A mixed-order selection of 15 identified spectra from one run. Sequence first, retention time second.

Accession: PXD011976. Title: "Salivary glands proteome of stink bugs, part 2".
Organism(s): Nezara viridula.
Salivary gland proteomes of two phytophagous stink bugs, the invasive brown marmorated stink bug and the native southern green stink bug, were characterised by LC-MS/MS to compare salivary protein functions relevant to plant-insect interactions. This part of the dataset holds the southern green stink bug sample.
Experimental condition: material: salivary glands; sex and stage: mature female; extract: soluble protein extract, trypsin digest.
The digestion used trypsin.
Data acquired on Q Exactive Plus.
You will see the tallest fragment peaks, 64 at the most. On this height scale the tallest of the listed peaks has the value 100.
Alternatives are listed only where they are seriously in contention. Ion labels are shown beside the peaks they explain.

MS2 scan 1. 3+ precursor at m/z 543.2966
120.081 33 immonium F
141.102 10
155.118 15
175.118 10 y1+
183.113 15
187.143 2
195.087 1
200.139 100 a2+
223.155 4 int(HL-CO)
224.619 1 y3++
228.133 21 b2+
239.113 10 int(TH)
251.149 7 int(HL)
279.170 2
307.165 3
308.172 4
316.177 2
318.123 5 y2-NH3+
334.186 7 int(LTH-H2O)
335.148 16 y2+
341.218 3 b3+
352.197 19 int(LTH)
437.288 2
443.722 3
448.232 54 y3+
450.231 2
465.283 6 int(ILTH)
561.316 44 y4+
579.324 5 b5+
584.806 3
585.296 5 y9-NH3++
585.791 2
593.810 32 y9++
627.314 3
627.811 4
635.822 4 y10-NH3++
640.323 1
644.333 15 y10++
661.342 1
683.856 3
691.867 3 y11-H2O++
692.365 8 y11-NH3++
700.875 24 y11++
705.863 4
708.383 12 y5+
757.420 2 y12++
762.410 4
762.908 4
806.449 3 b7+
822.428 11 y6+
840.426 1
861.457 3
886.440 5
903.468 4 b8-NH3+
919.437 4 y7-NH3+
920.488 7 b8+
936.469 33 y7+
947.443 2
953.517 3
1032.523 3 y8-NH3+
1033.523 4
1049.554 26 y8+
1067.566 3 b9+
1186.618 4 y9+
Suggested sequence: NILTHLNNFLLC[+57.0215]R - 99%
RT (min): 48.6

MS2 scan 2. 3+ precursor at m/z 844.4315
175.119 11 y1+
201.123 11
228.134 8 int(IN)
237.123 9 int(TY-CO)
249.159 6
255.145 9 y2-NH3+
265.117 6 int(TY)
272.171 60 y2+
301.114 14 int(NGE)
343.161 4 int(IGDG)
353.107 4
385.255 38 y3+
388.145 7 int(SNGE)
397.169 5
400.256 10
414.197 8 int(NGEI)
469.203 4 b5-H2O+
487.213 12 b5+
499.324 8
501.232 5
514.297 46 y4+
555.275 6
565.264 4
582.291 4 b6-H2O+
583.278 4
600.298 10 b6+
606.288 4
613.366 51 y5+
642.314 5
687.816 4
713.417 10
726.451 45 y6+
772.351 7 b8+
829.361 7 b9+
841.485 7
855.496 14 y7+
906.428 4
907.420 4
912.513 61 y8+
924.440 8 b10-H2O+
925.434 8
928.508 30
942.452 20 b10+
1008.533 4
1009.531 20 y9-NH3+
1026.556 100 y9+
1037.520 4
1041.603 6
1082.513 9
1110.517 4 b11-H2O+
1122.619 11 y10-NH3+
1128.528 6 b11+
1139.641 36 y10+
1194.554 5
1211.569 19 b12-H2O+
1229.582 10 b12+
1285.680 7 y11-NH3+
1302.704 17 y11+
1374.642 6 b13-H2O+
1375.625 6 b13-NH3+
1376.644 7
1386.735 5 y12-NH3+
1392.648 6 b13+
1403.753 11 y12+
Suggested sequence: VSNGEIGDGLWTYINGELVEIPR - 99%
RT (min): 57.1

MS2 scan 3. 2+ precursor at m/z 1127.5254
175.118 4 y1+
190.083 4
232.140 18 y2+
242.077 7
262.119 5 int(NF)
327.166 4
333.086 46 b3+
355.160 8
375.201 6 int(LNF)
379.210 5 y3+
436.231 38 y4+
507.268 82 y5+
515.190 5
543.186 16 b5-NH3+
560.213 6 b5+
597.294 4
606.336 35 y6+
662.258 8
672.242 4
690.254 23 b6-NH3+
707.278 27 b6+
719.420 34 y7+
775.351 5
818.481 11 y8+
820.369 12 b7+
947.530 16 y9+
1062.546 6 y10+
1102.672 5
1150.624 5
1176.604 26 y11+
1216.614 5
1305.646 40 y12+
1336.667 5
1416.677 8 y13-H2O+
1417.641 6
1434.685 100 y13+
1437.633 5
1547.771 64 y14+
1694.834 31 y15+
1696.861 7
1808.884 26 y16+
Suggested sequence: DGC[+57.0215]LNFIEENDEVLVAGFGR - 99%
RT (min): 55.6

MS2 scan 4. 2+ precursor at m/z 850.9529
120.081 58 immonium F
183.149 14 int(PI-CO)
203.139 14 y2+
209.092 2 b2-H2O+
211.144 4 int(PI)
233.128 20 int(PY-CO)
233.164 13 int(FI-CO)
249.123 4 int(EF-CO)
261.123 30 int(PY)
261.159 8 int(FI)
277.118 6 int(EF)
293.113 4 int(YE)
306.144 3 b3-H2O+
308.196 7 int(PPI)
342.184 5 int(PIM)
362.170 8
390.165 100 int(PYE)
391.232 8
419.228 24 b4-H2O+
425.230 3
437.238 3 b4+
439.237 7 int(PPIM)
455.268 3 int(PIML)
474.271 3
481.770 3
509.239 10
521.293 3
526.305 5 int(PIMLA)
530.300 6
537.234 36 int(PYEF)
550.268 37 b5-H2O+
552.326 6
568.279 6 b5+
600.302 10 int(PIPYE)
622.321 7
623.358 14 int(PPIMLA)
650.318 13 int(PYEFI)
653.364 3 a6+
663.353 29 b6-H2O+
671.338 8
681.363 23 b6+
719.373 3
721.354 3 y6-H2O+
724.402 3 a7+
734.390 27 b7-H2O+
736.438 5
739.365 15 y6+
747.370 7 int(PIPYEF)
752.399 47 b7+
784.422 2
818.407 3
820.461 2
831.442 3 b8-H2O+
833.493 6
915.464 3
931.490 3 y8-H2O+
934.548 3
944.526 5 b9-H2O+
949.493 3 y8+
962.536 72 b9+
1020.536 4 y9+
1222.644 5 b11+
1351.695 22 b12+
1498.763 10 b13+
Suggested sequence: EPPIMLAPIPYEFIA - 99%
RT (min): 66.8

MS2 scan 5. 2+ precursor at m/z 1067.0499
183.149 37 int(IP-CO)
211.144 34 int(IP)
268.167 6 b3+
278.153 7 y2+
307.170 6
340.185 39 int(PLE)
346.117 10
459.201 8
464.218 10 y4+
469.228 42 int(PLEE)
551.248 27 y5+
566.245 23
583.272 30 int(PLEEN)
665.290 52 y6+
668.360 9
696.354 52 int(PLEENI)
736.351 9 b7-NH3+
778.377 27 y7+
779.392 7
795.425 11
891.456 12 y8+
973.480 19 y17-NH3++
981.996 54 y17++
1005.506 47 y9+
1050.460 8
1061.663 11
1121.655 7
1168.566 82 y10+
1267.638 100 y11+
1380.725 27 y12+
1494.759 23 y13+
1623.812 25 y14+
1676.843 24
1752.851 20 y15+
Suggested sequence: GIPLEENIVYNLLNSGEMK - 99%
RT (min): 62.0

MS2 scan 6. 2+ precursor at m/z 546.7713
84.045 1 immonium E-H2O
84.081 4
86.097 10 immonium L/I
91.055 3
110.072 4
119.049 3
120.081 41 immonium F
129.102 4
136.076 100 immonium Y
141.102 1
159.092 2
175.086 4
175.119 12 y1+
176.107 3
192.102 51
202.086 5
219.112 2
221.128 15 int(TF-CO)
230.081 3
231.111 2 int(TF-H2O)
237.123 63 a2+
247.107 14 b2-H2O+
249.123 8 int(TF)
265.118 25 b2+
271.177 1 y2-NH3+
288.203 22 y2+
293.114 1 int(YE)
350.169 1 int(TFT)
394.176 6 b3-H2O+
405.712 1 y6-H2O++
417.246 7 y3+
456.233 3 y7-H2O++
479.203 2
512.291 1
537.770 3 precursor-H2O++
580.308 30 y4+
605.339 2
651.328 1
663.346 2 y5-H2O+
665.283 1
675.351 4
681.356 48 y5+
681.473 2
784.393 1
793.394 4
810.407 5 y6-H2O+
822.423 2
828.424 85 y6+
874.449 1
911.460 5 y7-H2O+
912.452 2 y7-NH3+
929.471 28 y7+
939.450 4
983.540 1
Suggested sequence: YTFTYELR - 99%
RT (min): 34.2

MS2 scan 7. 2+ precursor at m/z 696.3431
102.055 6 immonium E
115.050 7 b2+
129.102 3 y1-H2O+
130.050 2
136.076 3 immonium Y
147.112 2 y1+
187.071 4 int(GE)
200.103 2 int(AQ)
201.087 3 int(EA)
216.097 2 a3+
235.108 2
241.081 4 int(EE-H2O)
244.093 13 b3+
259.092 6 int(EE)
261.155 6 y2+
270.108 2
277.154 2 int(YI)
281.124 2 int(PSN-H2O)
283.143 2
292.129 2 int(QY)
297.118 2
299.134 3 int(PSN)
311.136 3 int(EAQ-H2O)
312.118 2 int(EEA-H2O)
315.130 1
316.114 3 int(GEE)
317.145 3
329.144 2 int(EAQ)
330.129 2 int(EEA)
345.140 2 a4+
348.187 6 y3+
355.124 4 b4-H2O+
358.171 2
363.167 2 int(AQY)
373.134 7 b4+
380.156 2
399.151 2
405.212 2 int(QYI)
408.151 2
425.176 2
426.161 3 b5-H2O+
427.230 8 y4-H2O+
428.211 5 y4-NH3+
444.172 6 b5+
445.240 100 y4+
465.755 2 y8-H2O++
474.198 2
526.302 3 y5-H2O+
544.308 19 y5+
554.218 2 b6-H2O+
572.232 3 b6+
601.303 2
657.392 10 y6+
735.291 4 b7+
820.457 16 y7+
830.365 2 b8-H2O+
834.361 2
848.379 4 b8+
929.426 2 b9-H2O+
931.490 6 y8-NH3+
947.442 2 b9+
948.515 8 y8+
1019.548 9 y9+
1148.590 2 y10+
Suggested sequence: GGEEAQYIVPSNK - 99%
RT (min): 21.1

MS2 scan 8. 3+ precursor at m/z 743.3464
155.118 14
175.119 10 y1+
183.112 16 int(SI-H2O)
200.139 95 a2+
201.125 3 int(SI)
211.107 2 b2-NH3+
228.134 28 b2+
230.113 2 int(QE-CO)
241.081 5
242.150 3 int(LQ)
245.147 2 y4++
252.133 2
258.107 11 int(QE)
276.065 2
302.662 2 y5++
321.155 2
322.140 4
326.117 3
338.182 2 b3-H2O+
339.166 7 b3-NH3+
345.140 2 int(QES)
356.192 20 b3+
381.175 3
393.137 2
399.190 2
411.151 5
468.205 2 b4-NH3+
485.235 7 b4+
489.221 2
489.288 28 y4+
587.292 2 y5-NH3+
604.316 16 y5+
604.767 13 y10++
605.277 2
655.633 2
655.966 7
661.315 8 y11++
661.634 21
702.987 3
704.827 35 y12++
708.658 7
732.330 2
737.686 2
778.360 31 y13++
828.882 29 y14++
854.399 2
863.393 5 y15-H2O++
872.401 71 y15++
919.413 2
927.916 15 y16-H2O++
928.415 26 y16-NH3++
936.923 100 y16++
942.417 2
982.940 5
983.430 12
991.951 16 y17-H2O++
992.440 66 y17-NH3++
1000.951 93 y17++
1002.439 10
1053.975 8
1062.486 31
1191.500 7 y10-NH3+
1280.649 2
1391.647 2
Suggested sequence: NLQESTFSISC[+57.0215]ELDDTGRR - 99%
RT (min): 36.0

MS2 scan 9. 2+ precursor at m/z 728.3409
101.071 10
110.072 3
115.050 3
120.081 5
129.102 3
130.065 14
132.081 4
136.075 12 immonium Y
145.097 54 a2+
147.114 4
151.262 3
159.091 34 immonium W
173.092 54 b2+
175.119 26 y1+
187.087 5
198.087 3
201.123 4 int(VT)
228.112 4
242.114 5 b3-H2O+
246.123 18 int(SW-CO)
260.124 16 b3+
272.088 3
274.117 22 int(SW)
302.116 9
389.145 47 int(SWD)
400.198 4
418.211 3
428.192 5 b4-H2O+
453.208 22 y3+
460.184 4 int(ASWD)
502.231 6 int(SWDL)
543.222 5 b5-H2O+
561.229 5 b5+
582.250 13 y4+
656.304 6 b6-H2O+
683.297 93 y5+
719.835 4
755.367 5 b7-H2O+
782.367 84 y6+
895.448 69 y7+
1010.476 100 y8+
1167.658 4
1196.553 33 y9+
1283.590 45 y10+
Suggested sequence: TASWDLVTEYDR - 99%
RT (min): 38.9

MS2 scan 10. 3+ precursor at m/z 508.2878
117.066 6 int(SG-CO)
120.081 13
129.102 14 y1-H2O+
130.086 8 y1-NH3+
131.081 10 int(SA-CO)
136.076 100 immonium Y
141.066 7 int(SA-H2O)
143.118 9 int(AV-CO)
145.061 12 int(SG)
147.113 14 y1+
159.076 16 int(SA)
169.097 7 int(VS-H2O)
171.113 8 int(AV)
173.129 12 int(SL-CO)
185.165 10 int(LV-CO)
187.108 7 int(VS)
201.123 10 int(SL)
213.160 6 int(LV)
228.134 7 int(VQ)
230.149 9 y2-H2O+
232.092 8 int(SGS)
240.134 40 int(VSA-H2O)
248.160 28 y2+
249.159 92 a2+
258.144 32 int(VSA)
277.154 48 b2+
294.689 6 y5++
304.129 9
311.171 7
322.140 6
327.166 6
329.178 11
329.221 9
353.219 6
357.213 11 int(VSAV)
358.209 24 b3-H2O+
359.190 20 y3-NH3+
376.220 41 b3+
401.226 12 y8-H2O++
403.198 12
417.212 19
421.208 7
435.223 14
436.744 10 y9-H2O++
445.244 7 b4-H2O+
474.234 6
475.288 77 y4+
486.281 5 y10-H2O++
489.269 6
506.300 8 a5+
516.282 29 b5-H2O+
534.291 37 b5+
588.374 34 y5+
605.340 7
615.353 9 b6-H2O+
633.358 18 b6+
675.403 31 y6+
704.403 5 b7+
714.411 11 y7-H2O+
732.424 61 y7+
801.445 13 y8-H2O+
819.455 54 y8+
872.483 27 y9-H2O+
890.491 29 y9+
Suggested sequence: YLVSAVASGSLVQTK - 99%
RT (min): 34.2

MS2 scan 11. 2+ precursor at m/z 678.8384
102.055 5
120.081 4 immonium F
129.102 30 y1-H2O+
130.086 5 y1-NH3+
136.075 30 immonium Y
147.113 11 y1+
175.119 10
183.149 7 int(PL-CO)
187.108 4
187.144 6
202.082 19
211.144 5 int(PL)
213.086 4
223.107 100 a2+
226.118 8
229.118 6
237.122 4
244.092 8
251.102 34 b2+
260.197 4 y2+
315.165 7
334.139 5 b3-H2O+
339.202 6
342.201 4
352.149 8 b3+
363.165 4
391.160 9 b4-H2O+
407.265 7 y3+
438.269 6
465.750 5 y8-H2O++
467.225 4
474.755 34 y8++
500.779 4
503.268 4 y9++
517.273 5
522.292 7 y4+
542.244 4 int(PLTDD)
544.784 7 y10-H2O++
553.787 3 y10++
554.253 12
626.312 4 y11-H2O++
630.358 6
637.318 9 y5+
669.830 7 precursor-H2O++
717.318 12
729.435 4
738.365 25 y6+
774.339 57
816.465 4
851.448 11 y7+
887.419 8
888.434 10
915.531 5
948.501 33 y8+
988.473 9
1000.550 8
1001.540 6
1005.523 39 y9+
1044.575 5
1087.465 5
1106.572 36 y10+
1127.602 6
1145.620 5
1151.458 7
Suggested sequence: SYTGPLTDDFIK - 99%
Probable co-eluting peptide: KYPQLVSVETIGYSYER, 3+, precursor 678.02. Ions: y1+ 175.119, y3+ 467.225, b4+ 517.273, y4+ 554.253, b5+ 630.358, y5+ 717.318, y6+ 774.339, b7+ 816.465, y7+ 887.419, b8+ 915.531, y8+ 988.473, b9+ 1044.575, b10+ 1145.620
RT (min): 38.4

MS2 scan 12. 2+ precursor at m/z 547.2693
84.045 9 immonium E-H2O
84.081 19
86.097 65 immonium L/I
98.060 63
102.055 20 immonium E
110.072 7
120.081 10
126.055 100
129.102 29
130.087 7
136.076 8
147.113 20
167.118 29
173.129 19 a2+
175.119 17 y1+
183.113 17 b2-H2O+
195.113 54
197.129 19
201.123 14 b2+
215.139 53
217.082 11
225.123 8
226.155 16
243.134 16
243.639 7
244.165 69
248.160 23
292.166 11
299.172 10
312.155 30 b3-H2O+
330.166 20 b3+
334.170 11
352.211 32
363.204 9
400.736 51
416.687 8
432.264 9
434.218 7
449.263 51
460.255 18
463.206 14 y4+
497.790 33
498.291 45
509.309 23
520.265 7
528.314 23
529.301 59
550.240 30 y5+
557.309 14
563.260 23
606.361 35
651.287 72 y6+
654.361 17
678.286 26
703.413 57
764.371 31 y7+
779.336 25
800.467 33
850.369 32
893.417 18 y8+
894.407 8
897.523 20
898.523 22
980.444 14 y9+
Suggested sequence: LSEITSGC[+57.0215]AR - 99%
Probable co-eluting peptide: ELATDEC[+57.0215]VR, 2+, precursor 546.75. Ions: b2+ 243.134, y3+ 434.218, y4+ 563.260, y5+ 678.286, y6+ 779.336, y7+ 850.369
RT (min): 15.9

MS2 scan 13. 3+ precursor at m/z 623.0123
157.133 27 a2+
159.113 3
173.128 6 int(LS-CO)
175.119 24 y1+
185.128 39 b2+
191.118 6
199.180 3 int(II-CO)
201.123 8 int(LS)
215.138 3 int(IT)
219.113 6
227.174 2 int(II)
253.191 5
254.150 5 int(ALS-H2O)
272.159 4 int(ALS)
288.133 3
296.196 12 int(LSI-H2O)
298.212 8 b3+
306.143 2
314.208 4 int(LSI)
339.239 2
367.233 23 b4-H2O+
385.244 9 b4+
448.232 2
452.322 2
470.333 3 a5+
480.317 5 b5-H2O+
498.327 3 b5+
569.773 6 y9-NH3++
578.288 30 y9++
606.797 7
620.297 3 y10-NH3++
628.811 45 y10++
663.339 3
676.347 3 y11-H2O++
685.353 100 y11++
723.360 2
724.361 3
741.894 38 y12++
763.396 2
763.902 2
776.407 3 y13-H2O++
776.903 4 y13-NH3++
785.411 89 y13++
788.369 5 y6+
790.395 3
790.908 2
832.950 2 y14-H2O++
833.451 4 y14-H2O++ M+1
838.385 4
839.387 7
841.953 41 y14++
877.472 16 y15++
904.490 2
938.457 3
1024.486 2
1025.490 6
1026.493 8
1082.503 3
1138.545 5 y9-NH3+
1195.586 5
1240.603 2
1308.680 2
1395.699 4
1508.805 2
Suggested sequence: LALSIITPNRPQC[+57.0215]LDR - 99%
RT (min): 36.2

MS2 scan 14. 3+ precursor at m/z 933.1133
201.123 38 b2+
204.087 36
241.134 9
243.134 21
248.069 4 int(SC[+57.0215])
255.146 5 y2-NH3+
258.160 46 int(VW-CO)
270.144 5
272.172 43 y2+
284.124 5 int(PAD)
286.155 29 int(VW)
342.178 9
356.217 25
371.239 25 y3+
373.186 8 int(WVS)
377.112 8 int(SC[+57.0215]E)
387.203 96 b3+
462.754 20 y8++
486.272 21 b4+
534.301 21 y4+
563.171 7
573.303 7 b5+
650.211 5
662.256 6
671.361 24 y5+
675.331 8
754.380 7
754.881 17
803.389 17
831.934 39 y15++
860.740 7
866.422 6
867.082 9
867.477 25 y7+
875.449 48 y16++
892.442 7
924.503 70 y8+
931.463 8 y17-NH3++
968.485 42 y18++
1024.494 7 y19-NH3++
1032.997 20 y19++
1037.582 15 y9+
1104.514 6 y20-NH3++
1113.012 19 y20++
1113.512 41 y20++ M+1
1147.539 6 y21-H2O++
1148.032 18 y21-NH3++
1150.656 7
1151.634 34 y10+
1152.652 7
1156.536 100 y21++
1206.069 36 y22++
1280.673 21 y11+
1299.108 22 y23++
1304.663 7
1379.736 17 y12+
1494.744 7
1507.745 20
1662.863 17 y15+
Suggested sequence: TVWVSC[+57.0215]EGESPADVENLGPVHYVPR - 99%
RT (min): 41.4

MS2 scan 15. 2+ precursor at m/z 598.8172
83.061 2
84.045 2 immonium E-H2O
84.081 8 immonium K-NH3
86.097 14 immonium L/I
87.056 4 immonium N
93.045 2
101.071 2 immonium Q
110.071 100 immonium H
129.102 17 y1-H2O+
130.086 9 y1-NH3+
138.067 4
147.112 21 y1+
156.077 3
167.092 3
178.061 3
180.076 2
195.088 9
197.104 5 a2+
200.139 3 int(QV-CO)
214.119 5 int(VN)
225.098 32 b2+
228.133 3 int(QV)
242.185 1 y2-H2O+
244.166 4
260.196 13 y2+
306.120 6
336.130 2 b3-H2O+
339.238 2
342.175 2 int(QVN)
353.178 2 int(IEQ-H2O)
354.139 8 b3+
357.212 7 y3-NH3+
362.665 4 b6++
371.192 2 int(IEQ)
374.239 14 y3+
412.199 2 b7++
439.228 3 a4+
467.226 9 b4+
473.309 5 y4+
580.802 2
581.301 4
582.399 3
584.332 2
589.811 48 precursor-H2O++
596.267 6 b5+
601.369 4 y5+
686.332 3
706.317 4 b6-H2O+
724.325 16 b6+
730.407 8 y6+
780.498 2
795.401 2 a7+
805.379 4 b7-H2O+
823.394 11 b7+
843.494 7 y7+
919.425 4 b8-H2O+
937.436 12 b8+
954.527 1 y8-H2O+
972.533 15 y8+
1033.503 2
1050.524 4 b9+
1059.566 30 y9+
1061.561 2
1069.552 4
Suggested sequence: HSEIEQVNLK - 99%
RT (min): 18.9